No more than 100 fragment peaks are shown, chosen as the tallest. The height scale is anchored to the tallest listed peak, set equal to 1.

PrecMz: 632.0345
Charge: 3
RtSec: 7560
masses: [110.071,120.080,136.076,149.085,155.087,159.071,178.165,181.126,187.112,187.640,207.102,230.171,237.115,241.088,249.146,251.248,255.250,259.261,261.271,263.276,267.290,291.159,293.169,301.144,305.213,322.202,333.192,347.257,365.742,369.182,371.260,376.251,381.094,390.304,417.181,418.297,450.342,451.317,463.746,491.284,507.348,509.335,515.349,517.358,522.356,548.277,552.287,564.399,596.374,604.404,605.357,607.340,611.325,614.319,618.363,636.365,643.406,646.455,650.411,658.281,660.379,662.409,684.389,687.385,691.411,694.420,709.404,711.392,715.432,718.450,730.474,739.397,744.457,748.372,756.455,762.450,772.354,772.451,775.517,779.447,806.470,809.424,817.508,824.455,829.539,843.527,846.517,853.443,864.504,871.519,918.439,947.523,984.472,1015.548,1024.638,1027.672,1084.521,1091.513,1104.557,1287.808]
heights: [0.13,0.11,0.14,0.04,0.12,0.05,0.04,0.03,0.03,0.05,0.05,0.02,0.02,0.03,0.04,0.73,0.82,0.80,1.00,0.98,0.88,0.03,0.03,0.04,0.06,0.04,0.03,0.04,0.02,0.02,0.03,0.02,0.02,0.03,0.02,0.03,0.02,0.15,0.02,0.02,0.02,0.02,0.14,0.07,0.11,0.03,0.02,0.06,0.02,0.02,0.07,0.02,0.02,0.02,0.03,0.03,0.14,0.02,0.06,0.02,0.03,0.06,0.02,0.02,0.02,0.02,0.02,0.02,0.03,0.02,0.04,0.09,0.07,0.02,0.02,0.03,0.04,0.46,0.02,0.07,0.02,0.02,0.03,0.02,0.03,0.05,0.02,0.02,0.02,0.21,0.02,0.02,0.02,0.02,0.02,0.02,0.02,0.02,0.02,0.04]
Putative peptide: (+304.21)-PLQEVIMEQAK(+304.21), 0.90
PTMs: a TMTpro tag on the N-terminus and a TMTpro tag on K11
Formula: C72[13C]14H146N16[15N]4O24S
Calculated monoisotopic mass: 1893.0891 Da
Precursor error: -3.9 ppm
Share of listed intensity explained: 16%
Protein: Complex I intermediate-associated protein 30, mitochondrial (Ndufaf1, G3H103)
Position in protein: 113-123
Species: Cricetulus griseus
Precursor neutral mass: 1893.082 Da
Residues whose order the peaks leave open: P1-L2, I6-M7
Fragment assignments:
305.21 intact tag
451.32 y_1
515.35 b_2
522.36 y_2
643.41 b_3
650.41 y_3
744.46 a_4
772.45 b_4
779.45 y_4
843.53 a_5
871.52 b_5

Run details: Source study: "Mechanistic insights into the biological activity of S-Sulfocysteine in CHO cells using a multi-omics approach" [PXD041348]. The sample analysed here came from Cricetulus griseus. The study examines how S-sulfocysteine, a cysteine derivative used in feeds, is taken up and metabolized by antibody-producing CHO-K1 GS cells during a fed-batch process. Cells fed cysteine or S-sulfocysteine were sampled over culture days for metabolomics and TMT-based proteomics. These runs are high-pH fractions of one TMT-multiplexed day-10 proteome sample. Sample details: run type: fraction series; strain: CHO-K1 GS; material: cells; extract: tryptic peptides, high pH reversed-phase fraction; fraction: fraction 3. Digestion was done with trypsin. The instrument in this experiment was timsTOF Pro.